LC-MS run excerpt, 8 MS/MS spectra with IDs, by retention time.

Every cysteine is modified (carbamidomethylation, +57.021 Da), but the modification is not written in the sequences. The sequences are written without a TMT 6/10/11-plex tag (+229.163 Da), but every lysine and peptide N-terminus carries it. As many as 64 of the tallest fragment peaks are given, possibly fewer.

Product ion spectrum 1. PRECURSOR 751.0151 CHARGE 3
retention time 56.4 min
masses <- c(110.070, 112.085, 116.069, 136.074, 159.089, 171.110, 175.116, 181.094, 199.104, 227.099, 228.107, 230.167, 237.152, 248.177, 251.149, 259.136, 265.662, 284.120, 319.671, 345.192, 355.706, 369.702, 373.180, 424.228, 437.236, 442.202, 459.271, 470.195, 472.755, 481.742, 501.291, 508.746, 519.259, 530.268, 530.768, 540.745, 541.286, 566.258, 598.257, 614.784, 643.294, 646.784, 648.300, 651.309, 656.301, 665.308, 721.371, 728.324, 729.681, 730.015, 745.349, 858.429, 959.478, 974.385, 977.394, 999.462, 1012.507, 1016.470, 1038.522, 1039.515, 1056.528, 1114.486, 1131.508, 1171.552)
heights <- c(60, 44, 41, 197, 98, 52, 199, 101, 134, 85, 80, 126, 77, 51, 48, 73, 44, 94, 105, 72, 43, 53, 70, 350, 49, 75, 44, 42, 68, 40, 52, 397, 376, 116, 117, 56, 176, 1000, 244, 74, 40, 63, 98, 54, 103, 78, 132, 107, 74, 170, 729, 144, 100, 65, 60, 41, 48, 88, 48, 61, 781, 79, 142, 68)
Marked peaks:
mz,ion
175.116,y1 +R
519.259,y4 +GWT
648.300,y5 +E
745.349,y6 +P
373.180,y6 2+
858.429,y7 +L
959.478,y8 +T
1056.528,y9 +P
1171.552,y10 +D
345.192,b1 +D
501.291,b2 +R
251.149,b2 2+
540.745,b7 2+
598.257,b8 2+ +D
646.784,b9 2+ +P
259.136,y2-NH3
728.324,y6-NH3
1038.522,y9-H2O
541.286,b3-NH3
319.671,b4-NH3 2+
1131.508,b8-CH4SO
729.681,prec-CH4SO 3+
171.110,PT-CO internal
181.094,PT-H2O internal
199.104,PT internal
227.099,PE internal
284.120,PEG internal
470.195,PEGW internal
112.085,Imm-R-NH3
136.074,Imm-Y
159.089,Imm-W
230.167,cleaved tag
730.015,prec-CH4SO 3+ isotope
Sequences that fit:
- DRGPM[Oxidation]YDDPTLPEGWTR: 99%
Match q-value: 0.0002
Organism: Mus musculus
Precursor neutral mass: 2250.023 Da

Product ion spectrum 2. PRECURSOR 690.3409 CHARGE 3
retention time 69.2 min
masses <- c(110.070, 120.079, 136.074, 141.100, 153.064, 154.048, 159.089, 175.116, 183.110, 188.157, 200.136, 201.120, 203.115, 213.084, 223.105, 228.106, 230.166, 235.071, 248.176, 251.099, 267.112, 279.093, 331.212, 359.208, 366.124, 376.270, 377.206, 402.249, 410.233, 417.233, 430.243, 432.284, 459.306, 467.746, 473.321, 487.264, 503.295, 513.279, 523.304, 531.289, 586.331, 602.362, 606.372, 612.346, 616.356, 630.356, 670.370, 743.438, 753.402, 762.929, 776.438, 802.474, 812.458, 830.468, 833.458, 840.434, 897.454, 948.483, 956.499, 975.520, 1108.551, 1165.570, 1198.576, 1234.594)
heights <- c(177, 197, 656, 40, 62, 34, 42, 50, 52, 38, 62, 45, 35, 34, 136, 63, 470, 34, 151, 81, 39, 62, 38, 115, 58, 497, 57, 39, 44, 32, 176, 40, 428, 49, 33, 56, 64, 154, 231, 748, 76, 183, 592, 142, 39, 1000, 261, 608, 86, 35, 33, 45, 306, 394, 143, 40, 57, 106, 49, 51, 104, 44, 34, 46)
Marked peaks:
mz,ion
376.270,y1 +K
523.304,y2 +M[Oxidation]
670.370,y3 +F
359.208,b1 +E
430.243,b2 +A
531.289,b3 +T
630.356,b4 +V
743.438,b5 +L
830.468,b6 +S
1108.551,b8 +YD
1165.570,b9 +G
459.306,y2-CH4SO
606.372,y3-CH4SO
753.402,y4-CH4SO
840.434,y5-CH4SO
897.454,y6-CH4SO
513.279,b3-H2O
612.346,b4-H2O
812.458,b6-H2O
975.520,b7-H2O
1234.594,b10-H2O
331.212,a1
402.249,a2
503.295,a3
602.362,a4
802.474,a6
183.110,TV-H2O internal
201.120,TV internal
223.105,SY-CO internal
235.071,SM[Oxidation] internal
251.099,SY internal
279.093,YD internal
366.124,SYD internal
120.079,Imm-F
136.074,Imm-Y
230.166,cleaved tag
Sequences that fit:
- EATVLSYDGSM[Oxidation]FM[Oxidation]K: 98%
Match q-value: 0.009
Organism: Mus musculus
Precursor neutral mass: 2068.001 Da

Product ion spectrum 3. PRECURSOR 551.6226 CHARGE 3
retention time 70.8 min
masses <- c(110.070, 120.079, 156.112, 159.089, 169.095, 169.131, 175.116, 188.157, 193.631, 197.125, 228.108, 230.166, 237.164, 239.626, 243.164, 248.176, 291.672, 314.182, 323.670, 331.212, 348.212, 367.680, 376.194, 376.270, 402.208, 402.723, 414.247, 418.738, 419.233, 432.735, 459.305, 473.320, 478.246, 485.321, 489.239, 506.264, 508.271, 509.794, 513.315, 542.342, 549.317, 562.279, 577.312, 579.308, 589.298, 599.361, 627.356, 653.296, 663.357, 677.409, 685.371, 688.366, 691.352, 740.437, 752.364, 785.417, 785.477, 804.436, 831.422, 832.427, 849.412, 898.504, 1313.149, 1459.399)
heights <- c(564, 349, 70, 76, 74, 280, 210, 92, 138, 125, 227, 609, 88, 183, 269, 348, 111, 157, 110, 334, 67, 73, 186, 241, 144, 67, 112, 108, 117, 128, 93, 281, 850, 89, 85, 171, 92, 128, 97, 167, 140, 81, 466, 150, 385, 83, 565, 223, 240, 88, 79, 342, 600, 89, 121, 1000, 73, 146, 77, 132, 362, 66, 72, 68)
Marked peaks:
mz,ion
175.116,y1 +R
419.233,y3 +PF
506.264,y4 +S
653.296,y5 +M[Oxidation]
752.364,y6 +V
849.412,y7 +P
331.212,b1 +T
478.246,b2 +M[Oxidation]
577.312,b3 +V
691.352,b4 +N
804.436,b5 +L
402.208,y3-NH3
489.239,y4-NH3
589.298,y5-CH4SO
688.366,y6-CH4SO
367.680,y6-H2O 2+
785.417,y7-CH4SO
898.504,y8-CH4SO
414.247,b2-CH4SO
513.315,b3-CH4SO
627.356,b4-CH4SO
740.437,b5-CH4SO
549.317,a3
663.357,a4
120.079,Imm-F
230.166,cleaved tag
Sequences that fit:
- TM[Oxidation]VNLPVM[Oxidation]SPFR: 99%
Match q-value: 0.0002
Organism: Mus musculus
Precursor neutral mass: 1651.846 Da

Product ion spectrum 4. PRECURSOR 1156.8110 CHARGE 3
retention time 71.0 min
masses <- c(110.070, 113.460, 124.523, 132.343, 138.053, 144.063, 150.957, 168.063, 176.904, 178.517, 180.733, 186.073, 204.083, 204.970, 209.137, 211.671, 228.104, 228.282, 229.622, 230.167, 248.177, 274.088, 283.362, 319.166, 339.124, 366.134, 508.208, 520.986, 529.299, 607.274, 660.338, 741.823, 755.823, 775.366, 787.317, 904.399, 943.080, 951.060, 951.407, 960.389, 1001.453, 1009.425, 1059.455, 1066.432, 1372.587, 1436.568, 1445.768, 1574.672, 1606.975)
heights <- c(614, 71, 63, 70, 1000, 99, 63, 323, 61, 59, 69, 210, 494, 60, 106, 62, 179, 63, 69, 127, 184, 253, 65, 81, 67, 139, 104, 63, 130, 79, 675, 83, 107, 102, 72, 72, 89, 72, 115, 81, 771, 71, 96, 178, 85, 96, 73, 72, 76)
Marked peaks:
mz,ion
319.166,y3 +GSR
529.299,y5 +PL
660.338,y6 +M
775.366,y7 +D
904.399,y8 +E
1001.453,y9 +P
951.407,b6
1066.432,b7 +D
1436.568,b11
787.317,b12 2+ +H
1059.455,b8-CH4SO
110.070,Imm-H
230.167,cleaved tag
Sequences that fit:
- CM[Oxidation]QNTADGPSEHVEDYLCDPEDMPLGSR: 90%
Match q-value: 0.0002
Organism: Mus musculus
Precursor neutral mass: 3467.411 Da

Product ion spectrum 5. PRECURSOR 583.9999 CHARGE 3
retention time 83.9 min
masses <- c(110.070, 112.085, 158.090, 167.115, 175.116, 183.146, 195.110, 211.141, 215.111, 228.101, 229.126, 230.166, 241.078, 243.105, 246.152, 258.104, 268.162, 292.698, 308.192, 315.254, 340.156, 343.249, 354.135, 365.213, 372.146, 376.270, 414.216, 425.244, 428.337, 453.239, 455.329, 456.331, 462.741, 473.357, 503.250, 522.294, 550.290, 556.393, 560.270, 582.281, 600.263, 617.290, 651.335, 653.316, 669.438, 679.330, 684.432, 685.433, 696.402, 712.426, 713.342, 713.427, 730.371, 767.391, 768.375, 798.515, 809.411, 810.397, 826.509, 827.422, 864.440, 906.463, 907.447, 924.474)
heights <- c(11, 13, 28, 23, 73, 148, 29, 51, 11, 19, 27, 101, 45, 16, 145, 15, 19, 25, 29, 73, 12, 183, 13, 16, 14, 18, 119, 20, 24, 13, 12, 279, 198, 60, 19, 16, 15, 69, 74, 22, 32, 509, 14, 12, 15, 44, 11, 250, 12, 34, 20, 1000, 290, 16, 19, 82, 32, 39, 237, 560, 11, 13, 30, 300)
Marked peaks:
mz,ion
175.116,y1 +R
246.152,y2 +A
503.250,y5 +GAE
560.270,y6 +G
617.290,y7 +G
730.371,y8 +L
827.422,y9 +P
414.216,y9 2+
924.474,y10 +P
462.741,y10 2+
343.249,b1 +I
456.331,b2 +L
713.427,b4 +QE
826.509,b5 +L
158.090,y1-NH3
229.126,y2-NH3
600.263,y7-NH3
713.342,y8-NH3
809.411,y9-H2O
810.397,y9-NH3
906.463,y10-H2O
907.447,y10-NH3
696.402,b4-NH3
315.254,a1
428.337,a2
556.393,a3
685.433,a4
798.515,a5
167.115,PP-CO internal
183.146,LP-CO internal
195.110,PP internal
211.141,LP internal
243.105,GGGA internal
258.104,QE internal
268.162,PLG internal
308.192,LPP internal
365.213,PPLG internal
453.239,PLGGGA internal
112.085,Imm-R-NH3
230.166,cleaved tag
Sequences that fit:
- ILQELPPLGGGAEAR: 99%
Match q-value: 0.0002
Organism: Mus musculus
Precursor neutral mass: 1748.978 Da

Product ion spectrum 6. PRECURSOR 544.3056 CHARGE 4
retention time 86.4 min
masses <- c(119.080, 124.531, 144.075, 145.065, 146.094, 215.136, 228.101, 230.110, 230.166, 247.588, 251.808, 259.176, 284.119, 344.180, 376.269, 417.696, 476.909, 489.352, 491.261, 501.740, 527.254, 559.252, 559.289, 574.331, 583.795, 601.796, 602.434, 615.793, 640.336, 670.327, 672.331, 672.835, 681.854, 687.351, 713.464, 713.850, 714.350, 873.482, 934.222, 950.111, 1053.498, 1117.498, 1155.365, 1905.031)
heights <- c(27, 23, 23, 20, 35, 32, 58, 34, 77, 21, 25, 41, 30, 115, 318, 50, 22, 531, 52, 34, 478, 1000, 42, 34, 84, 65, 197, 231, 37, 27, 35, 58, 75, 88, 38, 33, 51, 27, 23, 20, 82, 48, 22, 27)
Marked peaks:
mz,ion
376.269,y1 +K
489.352,y2 +L
602.434,y3 +I
687.351,b4
344.180,b4 2+
417.696,b5 2+ +M[Oxidation]
501.740,b7 2+ +PA
1117.498,b8 +D
559.252,b8 2+
615.793,b9 2+ +I
672.331,b10 2+ +L
713.464,y4-NH3
670.327,b4-NH3
1053.498,b8-CH4SO
713.850,b11-H2O 2+
714.350,b11-NH3 2+
215.136,LT internal
230.110,TQ internal
284.119,PAD internal
230.166,cleaved tag
672.835,b10 2+ isotope
Sequences that fit:
- RGEDM[Oxidation]PADILTQILK: 99%
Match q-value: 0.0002
Organism: Mus musculus
Precursor neutral mass: 2173.193 Da

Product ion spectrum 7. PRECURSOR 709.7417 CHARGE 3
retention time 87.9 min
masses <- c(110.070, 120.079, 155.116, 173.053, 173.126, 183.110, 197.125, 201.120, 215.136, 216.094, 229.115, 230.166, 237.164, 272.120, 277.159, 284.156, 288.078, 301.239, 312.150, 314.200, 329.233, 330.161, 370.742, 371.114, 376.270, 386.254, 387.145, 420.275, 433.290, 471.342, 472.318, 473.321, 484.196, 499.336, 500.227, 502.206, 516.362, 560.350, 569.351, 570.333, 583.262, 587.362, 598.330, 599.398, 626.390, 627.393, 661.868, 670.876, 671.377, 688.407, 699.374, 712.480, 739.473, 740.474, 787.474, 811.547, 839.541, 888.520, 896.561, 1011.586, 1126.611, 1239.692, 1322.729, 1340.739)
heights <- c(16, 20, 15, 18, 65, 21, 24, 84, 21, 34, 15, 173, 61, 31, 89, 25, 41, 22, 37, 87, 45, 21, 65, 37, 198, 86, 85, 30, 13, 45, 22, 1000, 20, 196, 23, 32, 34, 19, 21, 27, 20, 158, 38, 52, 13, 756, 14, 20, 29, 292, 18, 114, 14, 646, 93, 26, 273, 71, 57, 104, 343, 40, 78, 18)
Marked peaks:
mz,ion
376.270,y1 +K
473.321,y2 +P
237.164,y2 2+
627.393,y4 +PG
314.200,y4 2+
740.474,y5 +L
370.742,y5 2+
201.120,DL-CO internal
229.115,DL internal
230.166,cleaved tag
Sequences that fit:
- GDLGSKGEQGLPGPK: 90%
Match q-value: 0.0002
Organism: Mus musculus
Precursor neutral mass: 2126.203 Da

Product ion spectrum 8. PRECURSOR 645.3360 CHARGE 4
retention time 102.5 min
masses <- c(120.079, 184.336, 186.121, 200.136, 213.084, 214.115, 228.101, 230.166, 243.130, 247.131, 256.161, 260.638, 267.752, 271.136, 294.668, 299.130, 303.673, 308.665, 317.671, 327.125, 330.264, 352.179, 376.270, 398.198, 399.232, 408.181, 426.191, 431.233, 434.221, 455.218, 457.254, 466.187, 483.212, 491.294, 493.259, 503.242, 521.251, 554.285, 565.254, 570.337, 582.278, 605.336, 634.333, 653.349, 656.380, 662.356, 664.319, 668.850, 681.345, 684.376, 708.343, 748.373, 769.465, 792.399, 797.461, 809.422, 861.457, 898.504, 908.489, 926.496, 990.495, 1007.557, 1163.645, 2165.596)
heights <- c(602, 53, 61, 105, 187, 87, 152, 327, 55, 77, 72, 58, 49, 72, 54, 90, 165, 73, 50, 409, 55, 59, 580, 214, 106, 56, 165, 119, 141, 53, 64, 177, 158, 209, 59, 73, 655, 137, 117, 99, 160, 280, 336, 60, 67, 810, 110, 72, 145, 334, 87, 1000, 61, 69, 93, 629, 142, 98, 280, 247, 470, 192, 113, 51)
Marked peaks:
mz,ion
376.270,y1 +K
491.294,y2 +D
605.336,y3 +N
662.356,y4 +G
809.422,y5 +F
908.489,y6 +V
1007.557,y7 +V
1163.645,y9 +GV
434.221,b2 +GM[Oxidation]
521.251,b3 +S
634.333,b4 +L
748.373,b5 +N
861.457,b6 +L
990.495,b7 +E
792.399,y5-NH3
457.254,b3-CH4SO
503.242,b3-H2O
570.337,b4-CH4SO
684.376,b5-CH4SO
797.461,b6-CH4SO
926.496,b7-CH4SO
493.259,a3
186.121,NV-CO internal
213.084,PD internal
214.115,NV internal
243.130,LE internal
256.161,VGV internal
271.136,NVG internal
327.125,PDN internal
426.191,PDNV internal
483.212,PDNVG internal
582.278,PDNVGV internal
120.079,Imm-F
230.166,cleaved tag
Sequences that fit:
- GM[Oxidation]SLNLEPDNVGVVVFGNDK: 99%
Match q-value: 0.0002
Organism: Mus musculus
Precursor neutral mass: 2577.315 Da

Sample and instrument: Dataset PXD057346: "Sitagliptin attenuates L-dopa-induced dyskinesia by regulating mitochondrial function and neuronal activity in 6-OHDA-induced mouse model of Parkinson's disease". This sample is of Mus musculus origin. Conditions of this sample: run type: fraction series; material: striatum; mixed conditions: vehicle + L-dopa and sitagliptin + L-dopa; fraction: fraction 05. Cleaved with trypsin. The instrument in this experiment was Orbitrap Exploris 240; ions were fragmented by HCD.